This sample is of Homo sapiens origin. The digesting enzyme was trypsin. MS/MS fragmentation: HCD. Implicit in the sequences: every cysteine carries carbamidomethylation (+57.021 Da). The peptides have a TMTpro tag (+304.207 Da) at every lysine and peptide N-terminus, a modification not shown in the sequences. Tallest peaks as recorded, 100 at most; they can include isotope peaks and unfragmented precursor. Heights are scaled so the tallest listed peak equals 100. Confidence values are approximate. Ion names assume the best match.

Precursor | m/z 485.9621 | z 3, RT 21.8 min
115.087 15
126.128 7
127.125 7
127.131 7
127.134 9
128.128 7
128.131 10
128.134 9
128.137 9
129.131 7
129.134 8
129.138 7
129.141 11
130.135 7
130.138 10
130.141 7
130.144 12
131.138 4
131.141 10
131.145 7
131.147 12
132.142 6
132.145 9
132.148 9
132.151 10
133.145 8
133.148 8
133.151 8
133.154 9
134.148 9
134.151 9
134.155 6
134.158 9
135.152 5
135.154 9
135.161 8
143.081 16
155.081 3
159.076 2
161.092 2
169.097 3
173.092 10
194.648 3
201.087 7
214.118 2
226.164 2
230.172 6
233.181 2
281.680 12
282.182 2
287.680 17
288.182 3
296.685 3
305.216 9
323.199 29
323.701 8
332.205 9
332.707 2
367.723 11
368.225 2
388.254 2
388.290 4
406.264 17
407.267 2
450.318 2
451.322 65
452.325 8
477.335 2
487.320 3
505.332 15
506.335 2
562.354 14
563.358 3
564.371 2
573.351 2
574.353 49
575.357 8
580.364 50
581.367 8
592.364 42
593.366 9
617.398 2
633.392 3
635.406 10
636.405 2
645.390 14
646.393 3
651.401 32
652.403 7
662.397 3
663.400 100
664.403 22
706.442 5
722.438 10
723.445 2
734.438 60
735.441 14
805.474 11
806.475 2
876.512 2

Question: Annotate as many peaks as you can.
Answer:
| m/z | ion |
|---|---|
| 115.09 | int. AA-CO |
| 126.13 | reporter |
| 127.13 | reporter |
| 127.13 | reporter |
| 127.13 | reporter |
| 128.13 | reporter |
| 128.13 | reporter |
| 128.13 | reporter |
| 128.14 | reporter |
| 129.13 | reporter |
| 129.13 | reporter |
| 129.14 | reporter |
| 129.14 | reporter |
| 130.14 | reporter |
| 130.14 | reporter |
| 130.14 | reporter |
| 130.14 | reporter |
| 131.14 | reporter |
| 131.14 | reporter |
| 131.15 | reporter |
| 131.15 | reporter |
| 132.14 | reporter |
| 132.15 | reporter |
| 132.15 | reporter |
| 132.15 | reporter |
| 133.15 | reporter |
| 133.15 | reporter |
| 133.15 | reporter |
| 133.15 | reporter |
| 134.15 | reporter |
| 134.15 | reporter |
| 134.16 | reporter |
| 134.16 | reporter |
| 135.15 | reporter |
| 135.15 | reporter |
| 135.16 | reporter |
| 143.08 | int. AA |
| 159.08 | int. SA |
| 173.09 | int. AE-CO |
| 201.09 | int. AE |
| 214.12 | int. AAA |
| 226.16 | y1 2+ |
| 281.68 | y2-H2O 2+ |
| 282.18 | y2-H2O 2+ 13C |
| 305.22 | cleaved tag |
| 406.26 | b1 |
| 407.27 | b1 13C |
| 451.32 | y1 |
| 452.33 | y1 13C |
| 477.34 | a2 |
| 505.33 | b2 |
| 506.34 | b2 13C |
| 562.35 | y2-H2O |
| 563.36 | y2-H2O 13C |
| 564.37 | a3 |
| 574.35 | b3-H2O |
| 575.36 | b3-H2O 13C |
| 580.36 | y2 |
| 581.37 | y2 13C |
| 592.36 | b3 |
| 593.37 | b3 13C |
| 633.39 | y3-H2O |
| 635.41 | a4 |
| 636.41 | a4 13C |
| 645.39 | b4-H2O |
| 646.39 | b4-H2O 13C |
| 651.40 | y3 |
| 652.40 | y3 13C |
| 663.40 | b4 |
| 664.40 | b4 13C |
| 706.44 | a5 |
| 722.44 | y4 |
| 723.45 | y4 13C |
| 734.44 | b5 |
| 735.44 | b5 13C |
| 805.47 | b6 |
| 806.48 | b6 13C |
| 876.51 | b7 |

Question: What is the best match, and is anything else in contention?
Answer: TVSAAAAEK (confidence 0.99)